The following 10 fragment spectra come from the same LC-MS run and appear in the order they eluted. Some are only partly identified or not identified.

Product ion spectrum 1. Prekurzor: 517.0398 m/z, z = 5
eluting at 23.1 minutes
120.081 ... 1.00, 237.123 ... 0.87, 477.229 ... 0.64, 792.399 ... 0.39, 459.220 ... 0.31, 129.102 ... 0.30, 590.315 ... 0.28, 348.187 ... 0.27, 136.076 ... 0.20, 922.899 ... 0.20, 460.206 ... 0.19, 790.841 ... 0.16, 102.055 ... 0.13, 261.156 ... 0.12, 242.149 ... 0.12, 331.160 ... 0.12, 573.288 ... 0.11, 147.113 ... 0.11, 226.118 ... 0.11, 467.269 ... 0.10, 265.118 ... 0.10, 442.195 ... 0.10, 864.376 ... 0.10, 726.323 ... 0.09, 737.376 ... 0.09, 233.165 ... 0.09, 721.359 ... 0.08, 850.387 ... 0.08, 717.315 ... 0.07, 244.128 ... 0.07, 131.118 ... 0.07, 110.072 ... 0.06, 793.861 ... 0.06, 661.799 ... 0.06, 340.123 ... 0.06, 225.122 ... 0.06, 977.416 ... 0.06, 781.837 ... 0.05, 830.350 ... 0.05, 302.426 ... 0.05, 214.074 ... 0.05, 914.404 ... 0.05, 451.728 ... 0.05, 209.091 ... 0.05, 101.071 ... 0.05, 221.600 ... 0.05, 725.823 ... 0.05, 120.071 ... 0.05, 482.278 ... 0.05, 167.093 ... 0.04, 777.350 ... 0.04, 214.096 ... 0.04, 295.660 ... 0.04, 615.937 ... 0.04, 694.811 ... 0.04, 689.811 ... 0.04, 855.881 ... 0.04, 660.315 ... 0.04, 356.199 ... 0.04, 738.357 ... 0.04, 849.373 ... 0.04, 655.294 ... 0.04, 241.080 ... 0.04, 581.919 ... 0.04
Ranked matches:
#1 TYSDHPEK(cam)VNKDDEEFIESNK (10%)
#2 TYSDHPEKVNK(cam)DDEEFIESNK (10%)
#3 TYSDH(cam)PEKVNKDDEEFIESNK (10%)
#4 something else (70%)
These differ only in where the modification sits.
Fragment assignments (best match):
102.055,immonium E
110.072,immonium H
120.081,immonium F
129.102,y1-H2O
136.076,immonium Y
147.113,y1
237.123,a2
244.128,y2-NH3
261.156,y2
265.118,b2
295.660,y5^2
331.160,y3-NH3
340.123,internal SDH
348.187,y3
459.220,y4-H2O
460.206,y4-NH3
477.229,y4
573.288,y5-NH3
590.315,y5
725.823,y12-NH3^2
737.376,y6
793.861,b13^2
849.373,b14-H2O^2
922.899,b15^2

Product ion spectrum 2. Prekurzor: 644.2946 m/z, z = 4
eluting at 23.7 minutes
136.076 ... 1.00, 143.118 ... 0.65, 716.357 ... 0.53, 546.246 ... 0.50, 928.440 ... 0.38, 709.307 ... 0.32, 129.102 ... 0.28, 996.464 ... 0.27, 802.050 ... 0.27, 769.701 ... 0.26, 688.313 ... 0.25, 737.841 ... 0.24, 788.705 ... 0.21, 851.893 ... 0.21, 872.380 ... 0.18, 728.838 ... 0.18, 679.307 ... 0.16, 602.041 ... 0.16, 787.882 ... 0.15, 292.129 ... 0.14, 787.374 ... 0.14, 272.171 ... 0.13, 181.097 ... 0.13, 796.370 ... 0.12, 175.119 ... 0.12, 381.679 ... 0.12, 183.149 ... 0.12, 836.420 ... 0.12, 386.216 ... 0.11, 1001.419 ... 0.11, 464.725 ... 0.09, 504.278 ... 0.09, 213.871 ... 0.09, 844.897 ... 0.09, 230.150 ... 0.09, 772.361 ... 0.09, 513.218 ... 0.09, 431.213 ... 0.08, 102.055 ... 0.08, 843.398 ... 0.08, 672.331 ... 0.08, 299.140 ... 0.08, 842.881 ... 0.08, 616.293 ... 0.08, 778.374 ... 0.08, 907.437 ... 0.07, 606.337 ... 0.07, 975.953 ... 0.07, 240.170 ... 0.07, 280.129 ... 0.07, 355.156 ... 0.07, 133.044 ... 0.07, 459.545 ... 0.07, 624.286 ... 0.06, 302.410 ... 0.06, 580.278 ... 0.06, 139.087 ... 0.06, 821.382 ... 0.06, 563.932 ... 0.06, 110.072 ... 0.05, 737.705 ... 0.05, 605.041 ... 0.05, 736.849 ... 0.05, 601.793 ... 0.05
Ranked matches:
#1 EK(cam)TKEEYGHSEVVEYYC(cam)NPR (25%)
#2 EKTK(cam)EEYGHSEVVEYYC(cam)NPR (20%)
#3 EKTKEEYGH(cam)SEVVEYYC(cam)NPR (15%)
#4 something else (40%)
These differ only in where the modification sits.
Fragment assignments (best match):
102.055,a1
110.072,immonium H
133.044,immonium C(cam)
136.076,immonium Y
175.119,y1
230.150,internal TK
272.171,y2
355.156,y5^2
386.216,y3
546.246,y4
580.278,b9^2
679.307,b11-H2O^2
688.313,b11^2
709.307,y5
728.838,b12-H2O^2
737.841,b12^2
778.374,b13-H2O^2
787.374,b13^2
787.882,b13^2 M+1
842.881,b14-H2O^2
843.398,b14-NH3^2
851.893,b14^2
872.380,y6
1001.419,y7

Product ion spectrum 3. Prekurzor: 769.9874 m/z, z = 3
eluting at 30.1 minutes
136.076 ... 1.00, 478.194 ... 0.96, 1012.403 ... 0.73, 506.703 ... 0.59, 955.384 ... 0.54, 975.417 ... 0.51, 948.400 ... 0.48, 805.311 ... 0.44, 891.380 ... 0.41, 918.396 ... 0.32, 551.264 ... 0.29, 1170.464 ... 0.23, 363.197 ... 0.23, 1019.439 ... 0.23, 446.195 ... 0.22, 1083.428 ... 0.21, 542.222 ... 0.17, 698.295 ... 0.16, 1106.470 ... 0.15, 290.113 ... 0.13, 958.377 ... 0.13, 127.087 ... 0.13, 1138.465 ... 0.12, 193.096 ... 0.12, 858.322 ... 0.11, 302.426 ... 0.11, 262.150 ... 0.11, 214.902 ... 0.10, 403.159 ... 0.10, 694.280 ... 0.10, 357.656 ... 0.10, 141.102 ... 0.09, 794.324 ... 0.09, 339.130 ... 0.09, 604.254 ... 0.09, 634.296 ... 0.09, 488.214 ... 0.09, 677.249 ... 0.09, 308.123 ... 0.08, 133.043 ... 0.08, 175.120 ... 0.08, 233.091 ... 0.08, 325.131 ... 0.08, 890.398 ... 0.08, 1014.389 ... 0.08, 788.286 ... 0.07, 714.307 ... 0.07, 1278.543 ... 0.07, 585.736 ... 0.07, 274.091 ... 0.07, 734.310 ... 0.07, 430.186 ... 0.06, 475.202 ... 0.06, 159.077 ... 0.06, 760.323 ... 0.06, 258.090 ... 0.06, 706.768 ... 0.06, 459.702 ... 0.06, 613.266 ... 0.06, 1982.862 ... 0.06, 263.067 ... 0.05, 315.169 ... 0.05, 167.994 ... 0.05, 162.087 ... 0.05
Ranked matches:
#1 K(cam)EDSC(cam)QLGYSAGPC(cam)M(ox)GMTSR (55%)
#2 (cam)-KEDSC(cam)QLGYSAGPC(cam)M(ox)GMTSR (15%)
#3 something else (30%)
These differ only in where the modification sits.
Fragment assignments (best match):
133.043,immonium C(cam)
136.076,immonium Y
159.077,internal SA
175.120,y1
258.090,internal PC(cam)
262.150,y2
290.113,internal GYS-H2O
308.123,internal GYS
315.169,b2
339.130,b5^2
363.197,y3
403.159,b6^2
430.186,b3
446.195,y8-CH4SO^2
459.702,b7^2
478.194,y8^2
488.214,b8^2
506.703,y9^2
542.222,y10^2
551.264,y5
585.736,y11^2
604.254,b10-H2O^2
613.266,b10^2
634.296,y6-CH4SO
677.249,b5
698.295,y6
788.286,b6-NH3
794.324,y7-CH4SO
805.311,b6
858.322,y7
890.398,a7
891.380,y8-CH4SO
918.396,b7
948.400,y9-CH4SO
955.384,y8
958.377,b8-NH3
975.417,b8
1012.403,y9
1019.439,y10-CH4SO
1083.428,y10
1106.470,y11-CH4SO
1138.465,b9
1170.464,y11
1278.543,b11-H2O

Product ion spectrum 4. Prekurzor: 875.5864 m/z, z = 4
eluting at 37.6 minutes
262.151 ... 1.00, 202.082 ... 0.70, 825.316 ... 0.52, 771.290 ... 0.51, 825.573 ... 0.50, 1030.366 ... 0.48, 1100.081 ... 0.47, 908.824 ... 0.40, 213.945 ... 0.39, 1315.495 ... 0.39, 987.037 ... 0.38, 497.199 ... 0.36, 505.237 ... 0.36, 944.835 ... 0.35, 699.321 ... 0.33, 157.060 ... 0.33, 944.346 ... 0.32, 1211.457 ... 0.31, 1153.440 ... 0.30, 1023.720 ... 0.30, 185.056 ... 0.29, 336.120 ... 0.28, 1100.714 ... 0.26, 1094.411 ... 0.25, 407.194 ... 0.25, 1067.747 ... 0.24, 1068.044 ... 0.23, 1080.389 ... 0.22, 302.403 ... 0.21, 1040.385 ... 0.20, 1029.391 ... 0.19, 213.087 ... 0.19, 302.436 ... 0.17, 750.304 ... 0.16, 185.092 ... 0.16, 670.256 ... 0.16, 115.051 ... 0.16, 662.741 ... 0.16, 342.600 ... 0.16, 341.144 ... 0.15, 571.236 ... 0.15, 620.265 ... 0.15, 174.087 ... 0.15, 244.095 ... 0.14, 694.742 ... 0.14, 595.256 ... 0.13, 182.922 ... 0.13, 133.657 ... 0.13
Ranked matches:
#1 SNPDQADVDHDFVGDAC(cam)DSDQD(-h2o)QDGDGHQDSR (10%)
#2 SNPDQADVDHDFVGDAC(cam)DSDQDQD(-h2o)GDGHQDSR (10%)
#3 SNPDQADVDHDFVGDAC(cam)DSDQDQDGD(-h2o)GHQDSR (10%)
#4 something else (70%)
These differ only in where the modification sits.
Fragment assignments (best match):
174.087,a2
185.056,b2-NH3
185.092,internal PD-CO
202.082,b2
213.087,internal PD
262.151,y2
341.144,internal PDQ
505.237,y4
595.256,b6-H2O
670.256,y12^2
699.321,y6
771.290,y14^2
825.316,y30^4
825.573,y30^4 M+1
908.824,y16^2
944.346,y17^2
1029.391,y28^3
1030.366,y19^2
1067.747,y29^3
1100.081,y30^3
1153.440,y21^2
1211.457,y11

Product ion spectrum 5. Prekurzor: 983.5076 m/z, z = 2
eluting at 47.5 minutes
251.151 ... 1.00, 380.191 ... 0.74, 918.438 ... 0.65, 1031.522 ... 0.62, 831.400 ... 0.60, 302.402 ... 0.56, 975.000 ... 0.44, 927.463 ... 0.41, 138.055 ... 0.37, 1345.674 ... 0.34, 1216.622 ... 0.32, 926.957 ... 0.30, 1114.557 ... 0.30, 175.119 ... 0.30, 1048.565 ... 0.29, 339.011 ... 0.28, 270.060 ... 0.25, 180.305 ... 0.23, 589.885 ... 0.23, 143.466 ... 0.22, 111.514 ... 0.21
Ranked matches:
#1 LHELQEK(cam)LSPLGEEMR (75%)
#2 something else (25%)
Fragment assignments:
175.119,y1
251.151,b2
380.191,b3
831.400,y7
918.438,y8
926.957,y15^2
927.463,y15^2 M+1
975.000,precursor-NH3^2
1031.522,y9
1048.565,b8
1216.622,y10
1345.674,y11

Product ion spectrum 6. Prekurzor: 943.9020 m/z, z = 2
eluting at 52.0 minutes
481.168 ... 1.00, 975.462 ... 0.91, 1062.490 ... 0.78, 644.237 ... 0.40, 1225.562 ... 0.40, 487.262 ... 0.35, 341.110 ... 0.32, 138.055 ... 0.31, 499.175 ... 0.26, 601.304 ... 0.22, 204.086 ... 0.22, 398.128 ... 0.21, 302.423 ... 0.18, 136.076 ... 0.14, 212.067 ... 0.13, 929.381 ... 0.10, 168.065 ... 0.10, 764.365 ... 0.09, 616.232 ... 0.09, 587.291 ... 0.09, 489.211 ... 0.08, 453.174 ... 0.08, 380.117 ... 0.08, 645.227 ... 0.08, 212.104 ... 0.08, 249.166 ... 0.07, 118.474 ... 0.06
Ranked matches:
#1 N(-nh3)NEGTYYSPNYNPQSR (35%)
#2 NN(-nh3)EGTYYSPNYNPQSR (35%)
#3 something else (30%)
These differ only in where the modification sits.
Fragment assignments (best match):
136.076,immonium Y
212.067,b2
212.104,internal PN
341.110,b3
380.117,b4-H2O
398.128,b4
481.168,b5-H2O
487.262,y4
489.211,internal PNYN
499.175,b5
601.304,y5
644.237,b6-H2O
645.227,b6-NH3
764.365,y6
975.462,y8
1062.490,y9
1225.562,y10

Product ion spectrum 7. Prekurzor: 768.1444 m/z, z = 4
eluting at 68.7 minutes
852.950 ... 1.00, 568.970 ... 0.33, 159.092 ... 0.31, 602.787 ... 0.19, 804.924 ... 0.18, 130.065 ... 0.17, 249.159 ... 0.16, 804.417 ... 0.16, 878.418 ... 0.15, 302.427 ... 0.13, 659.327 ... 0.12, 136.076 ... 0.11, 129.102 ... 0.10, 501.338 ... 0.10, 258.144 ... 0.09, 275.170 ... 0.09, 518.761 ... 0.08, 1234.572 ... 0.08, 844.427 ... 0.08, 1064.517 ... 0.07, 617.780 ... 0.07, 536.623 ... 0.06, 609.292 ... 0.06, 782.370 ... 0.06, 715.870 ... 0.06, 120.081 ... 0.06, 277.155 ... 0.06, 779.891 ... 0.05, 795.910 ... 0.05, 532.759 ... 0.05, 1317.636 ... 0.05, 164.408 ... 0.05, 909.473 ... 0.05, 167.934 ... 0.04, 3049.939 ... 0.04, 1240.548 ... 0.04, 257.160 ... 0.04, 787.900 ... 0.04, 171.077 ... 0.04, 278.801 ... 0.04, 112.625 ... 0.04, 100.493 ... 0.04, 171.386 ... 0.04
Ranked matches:
#1 YLDKTEQWSTLPPETK(glut)DHAVDLIQK (35%)
#2 something else (65%)
Fragment assignments:
129.102,y1-H2O
136.076,immonium Y
159.092,immonium W
249.159,a2
257.160,y2-H2O
258.144,y2-NH3
275.170,y2
277.155,b2
501.338,y4
532.759,b8^2
536.623,y13^3
568.970,y14^3
617.780,b10-H2O^2
795.910,y13-NH3^2
804.417,y13^2
804.924,y13^2 M+1
844.427,y14-NH3^2
852.950,y14^2
878.418,b7
909.473,y15^2
1064.517,b8
1234.572,b10-H2O

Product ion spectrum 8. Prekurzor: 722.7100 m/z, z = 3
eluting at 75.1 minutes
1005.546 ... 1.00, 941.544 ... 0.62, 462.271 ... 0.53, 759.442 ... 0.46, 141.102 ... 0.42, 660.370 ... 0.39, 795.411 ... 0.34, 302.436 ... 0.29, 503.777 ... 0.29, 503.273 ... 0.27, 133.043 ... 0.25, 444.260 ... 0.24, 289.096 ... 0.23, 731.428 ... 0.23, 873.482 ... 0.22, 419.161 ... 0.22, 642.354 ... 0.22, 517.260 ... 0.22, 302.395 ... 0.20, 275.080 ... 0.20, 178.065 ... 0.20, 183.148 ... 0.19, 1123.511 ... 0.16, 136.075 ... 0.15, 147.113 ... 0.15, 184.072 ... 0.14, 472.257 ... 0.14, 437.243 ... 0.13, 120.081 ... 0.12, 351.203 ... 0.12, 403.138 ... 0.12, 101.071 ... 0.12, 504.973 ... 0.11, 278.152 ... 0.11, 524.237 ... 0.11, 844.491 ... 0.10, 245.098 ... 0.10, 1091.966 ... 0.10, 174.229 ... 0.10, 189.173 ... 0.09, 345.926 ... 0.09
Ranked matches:
#1 (cam)-KIYPTVNC(cam)QPLGM(ox)ISLMK (50%)
#2 K(cam)IYPTVNC(cam)QPLGM(ox)ISLMK (25%)
#3 something else (25%)
These differ only in where the modification sits.
Fragment assignments (best match):
101.071,immonium Q
133.043,immonium C(cam)
136.075,immonium Y
141.102,b2-H2O^2
147.113,y1
275.080,internal NC(cam)
278.152,y2
289.096,internal C(cam)Q
403.138,internal NC(cam)Q
437.243,b7^2
444.260,b3-H2O
462.271,b3
503.273,y9^2
503.777,y9^2 M+1
517.260,b8^2
642.354,b5-H2O
660.370,b5
759.442,b6
795.411,y7
844.491,y8-CH4SO
873.482,b7
941.544,y9-CH4SO
1005.546,y9

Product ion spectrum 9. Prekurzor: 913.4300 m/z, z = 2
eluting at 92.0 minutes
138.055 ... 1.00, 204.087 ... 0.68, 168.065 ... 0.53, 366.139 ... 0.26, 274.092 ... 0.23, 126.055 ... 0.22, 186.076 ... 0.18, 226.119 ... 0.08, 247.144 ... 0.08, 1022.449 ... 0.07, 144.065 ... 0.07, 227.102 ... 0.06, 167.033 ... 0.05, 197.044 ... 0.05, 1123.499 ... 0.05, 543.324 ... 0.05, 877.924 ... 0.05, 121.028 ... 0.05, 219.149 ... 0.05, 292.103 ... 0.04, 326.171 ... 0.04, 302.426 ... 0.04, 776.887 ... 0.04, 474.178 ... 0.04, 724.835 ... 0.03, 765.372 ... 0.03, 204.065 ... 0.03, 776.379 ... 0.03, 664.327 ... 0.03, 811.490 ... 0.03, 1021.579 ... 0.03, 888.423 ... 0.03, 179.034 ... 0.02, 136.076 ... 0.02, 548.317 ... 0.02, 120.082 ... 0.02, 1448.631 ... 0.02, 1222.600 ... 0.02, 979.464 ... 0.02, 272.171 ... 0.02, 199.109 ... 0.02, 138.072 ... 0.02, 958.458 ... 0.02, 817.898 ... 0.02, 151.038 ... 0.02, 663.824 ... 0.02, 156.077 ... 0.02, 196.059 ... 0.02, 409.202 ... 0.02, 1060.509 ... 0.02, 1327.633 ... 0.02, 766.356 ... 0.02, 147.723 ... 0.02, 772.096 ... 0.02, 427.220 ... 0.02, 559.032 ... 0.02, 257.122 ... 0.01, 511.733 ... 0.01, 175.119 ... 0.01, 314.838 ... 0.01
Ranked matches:
#1 VFMPEVTPDM(ox)DYLPR (75%)
#2 something else (25%)
Fragment assignments:
120.082,immonium F
136.076,immonium Y
175.119,y1
219.149,a2
247.144,b2
272.171,y2
511.733,y8^2
548.317,y4
724.835,y12^2
958.458,y8-CH4SO
1022.449,y8
1123.499,y9

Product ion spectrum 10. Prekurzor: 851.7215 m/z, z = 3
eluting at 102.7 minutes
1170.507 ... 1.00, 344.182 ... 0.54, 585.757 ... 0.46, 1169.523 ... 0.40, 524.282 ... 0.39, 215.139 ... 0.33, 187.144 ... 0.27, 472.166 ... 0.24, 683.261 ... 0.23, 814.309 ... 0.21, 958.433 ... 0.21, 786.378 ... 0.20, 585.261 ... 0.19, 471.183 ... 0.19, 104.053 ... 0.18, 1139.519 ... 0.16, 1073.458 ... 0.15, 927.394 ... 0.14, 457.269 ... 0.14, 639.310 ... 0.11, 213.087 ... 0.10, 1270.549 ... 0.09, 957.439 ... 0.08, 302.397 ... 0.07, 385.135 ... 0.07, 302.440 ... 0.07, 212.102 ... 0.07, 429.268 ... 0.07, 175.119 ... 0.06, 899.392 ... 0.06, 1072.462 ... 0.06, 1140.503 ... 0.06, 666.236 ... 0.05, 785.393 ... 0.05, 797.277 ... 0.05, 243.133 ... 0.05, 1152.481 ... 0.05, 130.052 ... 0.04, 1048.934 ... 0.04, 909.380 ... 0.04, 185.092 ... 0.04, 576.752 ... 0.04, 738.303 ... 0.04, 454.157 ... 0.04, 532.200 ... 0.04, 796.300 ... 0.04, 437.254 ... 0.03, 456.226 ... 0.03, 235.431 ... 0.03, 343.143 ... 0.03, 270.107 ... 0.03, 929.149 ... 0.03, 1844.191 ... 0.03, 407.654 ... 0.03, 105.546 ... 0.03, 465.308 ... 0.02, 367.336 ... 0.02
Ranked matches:
#1 TLEIPGNSDPN(deam)MIPDGDFN(deam)SYVR (60%)
#2 TLEIPGN(deam)SDPNMIPDGDFN(deam)SYVR (35%)
These differ only in where the modification sits.
Fragment assignments (best match):
104.053,immonium M
175.119,y1
185.092,internal DP-CO
187.144,a2
213.087,internal DP
215.139,b2
243.133,internal LE
270.107,internal PDG
344.182,b3
385.135,internal PDGD
429.268,a4
437.254,y3
457.269,b4
471.183,internal PGNSD
524.282,y4
532.200,internal PDGDF
576.752,y10-H2O^2
585.757,y10^2
639.310,y5
786.378,y6
958.433,y8
1073.458,y9
1139.519,b11
1170.507,y10
1270.549,b12

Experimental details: Sample: Homo sapiens. Peptides were produced with trypsin as the protease. MS2 spectra: HCD, acquired on Q Exactive HF-X.